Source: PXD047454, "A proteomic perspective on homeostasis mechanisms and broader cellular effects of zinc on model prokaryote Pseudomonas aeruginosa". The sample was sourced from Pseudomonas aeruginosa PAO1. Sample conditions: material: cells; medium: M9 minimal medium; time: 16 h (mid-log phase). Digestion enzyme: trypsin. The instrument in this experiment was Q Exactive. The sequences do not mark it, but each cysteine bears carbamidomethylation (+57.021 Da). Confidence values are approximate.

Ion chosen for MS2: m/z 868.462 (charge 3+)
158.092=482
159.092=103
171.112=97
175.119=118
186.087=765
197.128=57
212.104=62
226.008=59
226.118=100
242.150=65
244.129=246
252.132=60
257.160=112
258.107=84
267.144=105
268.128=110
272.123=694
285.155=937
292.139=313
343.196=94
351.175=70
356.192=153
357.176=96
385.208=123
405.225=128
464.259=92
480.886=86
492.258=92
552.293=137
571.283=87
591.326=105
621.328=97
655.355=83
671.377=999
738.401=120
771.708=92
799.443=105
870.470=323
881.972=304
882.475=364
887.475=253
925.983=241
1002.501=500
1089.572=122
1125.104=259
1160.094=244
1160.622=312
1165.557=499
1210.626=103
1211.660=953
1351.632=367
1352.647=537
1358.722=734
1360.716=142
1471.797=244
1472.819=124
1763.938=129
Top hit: NAVAADIVSPGHIFPLMAQPGGTLAR
P(correct): 90%
Not ruled out: none
Chemical formula: C116H187N33O33S
Calculated mass: 2602.3690 Da
Bond coverage: 11 of 25
Order taken from the database: N1-A2, A5-S9, P10-H12, P15-M17, P20-A25
Marked peaks: y1 +R = 175.119; y7 = 671.377; y8 +Q = 799.443; y9 +A = 870.470; y12 +PLM = 1211.660; y13 +F = 1358.722; y14 +I = 1471.797; y17(2+) +PGH = 881.972; b2 +NA = 186.087; b3 +V = 285.155; b4 +A = 356.192; y10-H2O(2+) = 492.258; b3-H2O = 267.144; b3-NH3 = 268.128; a2 = 158.092; a3 = 257.160; int AV = 171.112; int PGG = 212.104; int QP = 226.118; int AVA = 242.150; int AAD = 258.107; int PGH = 292.139; int GTLA = 343.196; int VAAD = 357.176; int PGHI = 405.225; int PGHIF = 552.293; y17(2+) iso1 = 882.475